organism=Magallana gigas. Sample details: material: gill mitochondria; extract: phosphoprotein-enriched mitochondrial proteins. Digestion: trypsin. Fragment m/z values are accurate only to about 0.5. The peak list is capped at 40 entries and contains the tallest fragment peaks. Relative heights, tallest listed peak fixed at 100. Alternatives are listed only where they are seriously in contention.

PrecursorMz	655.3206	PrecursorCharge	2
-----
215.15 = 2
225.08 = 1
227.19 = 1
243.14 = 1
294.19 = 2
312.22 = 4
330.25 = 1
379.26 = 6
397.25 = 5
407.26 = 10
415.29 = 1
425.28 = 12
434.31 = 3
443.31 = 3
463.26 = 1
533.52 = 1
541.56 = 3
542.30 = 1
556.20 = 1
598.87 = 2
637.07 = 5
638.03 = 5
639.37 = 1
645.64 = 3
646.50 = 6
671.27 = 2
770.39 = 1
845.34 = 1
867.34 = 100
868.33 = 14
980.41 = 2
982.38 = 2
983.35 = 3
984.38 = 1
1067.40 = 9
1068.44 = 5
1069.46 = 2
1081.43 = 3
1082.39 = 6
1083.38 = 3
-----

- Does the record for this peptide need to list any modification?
  No, nothing to report.

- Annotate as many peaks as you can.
  b3-H2O 312.22
b4-H2O 425.28
y7^2 434.31
b4 443.31
y4 556.20
b6 639.37
parent-H2O^2 646.50
y5 671.27
y7 867.34
y7 isotope 868.33
y9 1067.40
y9 isotope 1068.44

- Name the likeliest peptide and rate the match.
    EISIPVDYDMK (very high, 99%)

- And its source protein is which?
  SAM domain-containing protein (A0A8W8MZ98), residues 159 to 169 (not unique: other genes encoding it, 1).

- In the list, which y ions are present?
  y4, y5, y7 and y9.